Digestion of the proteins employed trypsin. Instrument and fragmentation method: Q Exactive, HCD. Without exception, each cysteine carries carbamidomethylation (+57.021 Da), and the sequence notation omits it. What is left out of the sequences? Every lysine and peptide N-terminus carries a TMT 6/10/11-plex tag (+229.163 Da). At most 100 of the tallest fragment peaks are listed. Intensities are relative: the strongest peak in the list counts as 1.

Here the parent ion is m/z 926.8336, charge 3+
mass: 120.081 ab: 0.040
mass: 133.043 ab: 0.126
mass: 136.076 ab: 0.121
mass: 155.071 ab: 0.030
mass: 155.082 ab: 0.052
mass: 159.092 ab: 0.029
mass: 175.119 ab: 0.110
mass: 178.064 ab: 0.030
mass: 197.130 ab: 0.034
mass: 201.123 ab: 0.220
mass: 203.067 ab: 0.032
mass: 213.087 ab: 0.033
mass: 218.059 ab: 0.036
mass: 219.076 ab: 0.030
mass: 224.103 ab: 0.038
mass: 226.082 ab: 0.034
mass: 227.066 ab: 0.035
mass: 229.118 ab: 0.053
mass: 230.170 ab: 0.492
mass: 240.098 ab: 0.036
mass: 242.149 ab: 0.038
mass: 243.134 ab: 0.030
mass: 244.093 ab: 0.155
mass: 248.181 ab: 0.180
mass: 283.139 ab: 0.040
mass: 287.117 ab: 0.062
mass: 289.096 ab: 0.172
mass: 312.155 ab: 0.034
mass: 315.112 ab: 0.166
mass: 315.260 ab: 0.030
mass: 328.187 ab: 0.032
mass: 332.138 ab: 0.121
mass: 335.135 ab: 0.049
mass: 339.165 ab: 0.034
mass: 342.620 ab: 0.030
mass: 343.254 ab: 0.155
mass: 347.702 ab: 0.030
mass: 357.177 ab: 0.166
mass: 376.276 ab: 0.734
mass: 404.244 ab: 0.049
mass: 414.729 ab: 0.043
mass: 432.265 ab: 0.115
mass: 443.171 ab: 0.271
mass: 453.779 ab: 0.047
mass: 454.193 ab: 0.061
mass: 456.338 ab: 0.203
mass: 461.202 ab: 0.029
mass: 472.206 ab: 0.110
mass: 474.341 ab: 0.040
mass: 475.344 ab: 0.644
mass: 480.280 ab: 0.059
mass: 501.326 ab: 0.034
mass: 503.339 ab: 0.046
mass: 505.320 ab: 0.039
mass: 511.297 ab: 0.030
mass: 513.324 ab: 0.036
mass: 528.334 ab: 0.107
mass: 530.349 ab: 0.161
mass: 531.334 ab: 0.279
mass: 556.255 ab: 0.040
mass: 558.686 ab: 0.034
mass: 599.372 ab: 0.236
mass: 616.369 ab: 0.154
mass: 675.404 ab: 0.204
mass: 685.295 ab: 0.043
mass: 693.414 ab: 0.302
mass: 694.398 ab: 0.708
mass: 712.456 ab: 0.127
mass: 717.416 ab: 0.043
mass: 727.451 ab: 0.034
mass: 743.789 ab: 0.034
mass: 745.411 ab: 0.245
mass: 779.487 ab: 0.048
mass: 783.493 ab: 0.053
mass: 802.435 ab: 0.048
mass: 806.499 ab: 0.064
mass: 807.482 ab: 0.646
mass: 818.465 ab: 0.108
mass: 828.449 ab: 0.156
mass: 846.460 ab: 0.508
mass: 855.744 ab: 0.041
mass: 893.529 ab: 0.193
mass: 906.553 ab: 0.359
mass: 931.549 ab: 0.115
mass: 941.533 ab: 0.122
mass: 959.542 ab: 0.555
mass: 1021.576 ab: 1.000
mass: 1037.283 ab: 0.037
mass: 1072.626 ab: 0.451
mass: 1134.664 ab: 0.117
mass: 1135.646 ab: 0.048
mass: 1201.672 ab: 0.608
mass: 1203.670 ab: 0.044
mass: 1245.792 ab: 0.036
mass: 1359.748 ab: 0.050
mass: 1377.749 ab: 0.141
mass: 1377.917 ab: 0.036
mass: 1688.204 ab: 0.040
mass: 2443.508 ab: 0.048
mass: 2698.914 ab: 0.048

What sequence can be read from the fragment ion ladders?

Precursor: m/z 926.8336; charge: 3+; neutral mass: 2777.479 Da.

y series from the C-terminal end, starting value H2O + H+ (19.018):
y1 376.276: +357.258 = K(+229.16)
y2 475.344: +99.068 = V
y 693.414: +218.070 = a gap that fits A + M(+15.99), or M + S (order open)
y 806.499: +113.085 = L/I
y 893.529: +87.030 = S
y 1135.646: +242.117 = a gap that fits E + L/I, or N + Q (order open)
MH+ minus the last y ion: 1642.84 = residues not identified by this step

b ions, from the N-terminus, starting at a proton (1.007):
b1 343.254: +342.247 = L/I with the terminal +229.16
b2 456.338: +113.084 = L/I
b3 616.369: +160.031 = C(+57.02)
b4 745.411: +129.042 = E
b5 846.460: +101.049 = T
b6 959.542: +113.082 = L/I
b7 1072.626: +113.084 = L/I
b8 1201.672: +129.046 = E

From b 1201.672, y 1135.646 and the neutral mass: 442.18 = residues not identified by this step

So far the sequence reads LLCETLLE<gap 442.18><gap 242.117>SL<gap 218.070>VK, with masses in place of the unread parts. I and L are not distinguished.

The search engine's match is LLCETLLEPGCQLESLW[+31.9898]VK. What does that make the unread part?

The gap of 442.18 is PGC[+57.0215]Q, calculated 442.163.
The gap of 242.117 is LE, calculated 242.127.
The gap of 218.070 is W[+31.9898], calculated 218.069.
The whole peptide comes to 2777.475 Da, against 2777.479 measured.

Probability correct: 0.90
Labelled peaks:
mz,ion
376.28,y1
475.34,y2
1201.67,b8
959.54,b6
846.46,b5
230.17,cleaved tag
1072.63,b7
693.41,y3
443.17,int(PGCQ)
745.41,b4
675.40,y3-18
456.34,b2
893.53,y5
315.11,int(PGC)
828.45,b5-18
343.25,b1
616.37,b3
133.04,Imm-C(cam)
941.53,b6-18
931.55,a6
818.47,a5
806.50,y4
1135.65,y7
685.30,int(PGCQLE)
717.42,a4
556.26,int(PGCQL)
315.26,a1
159.09,Imm-W